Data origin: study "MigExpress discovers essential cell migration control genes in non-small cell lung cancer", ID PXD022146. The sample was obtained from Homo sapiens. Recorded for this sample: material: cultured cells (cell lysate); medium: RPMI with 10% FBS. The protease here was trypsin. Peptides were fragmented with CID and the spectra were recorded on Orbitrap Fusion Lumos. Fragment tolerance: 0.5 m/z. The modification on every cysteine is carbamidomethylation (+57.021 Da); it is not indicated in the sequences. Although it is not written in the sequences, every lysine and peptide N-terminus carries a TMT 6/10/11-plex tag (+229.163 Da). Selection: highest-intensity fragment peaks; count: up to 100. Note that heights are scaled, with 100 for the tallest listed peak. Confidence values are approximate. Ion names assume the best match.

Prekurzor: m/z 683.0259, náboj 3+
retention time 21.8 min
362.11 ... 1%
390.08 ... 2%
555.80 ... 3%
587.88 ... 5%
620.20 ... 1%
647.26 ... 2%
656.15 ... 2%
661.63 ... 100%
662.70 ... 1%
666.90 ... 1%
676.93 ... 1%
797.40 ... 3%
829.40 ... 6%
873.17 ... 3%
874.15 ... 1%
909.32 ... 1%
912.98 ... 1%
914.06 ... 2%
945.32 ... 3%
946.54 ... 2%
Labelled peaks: y8²⁺ 587.88, y12²⁺ 829.40, b5 873.17, b5 M+1 874.15
Match: CPCPEPLRGVM(ox)EK (confidence 0.90)
Elemental formula: C81[13C]8H149N21[15N]2O25S3 | Calculated mass: 2046.0466 Da | Backbone bonds with an ion: 2 of 12 | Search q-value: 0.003 | From protein: Ubiquitin-conjugating enzyme E2 Z (UBE2Z, Q9H832) | Organism: Homo sapiens | Order not shown by the fragments: P2-E5, P6-K13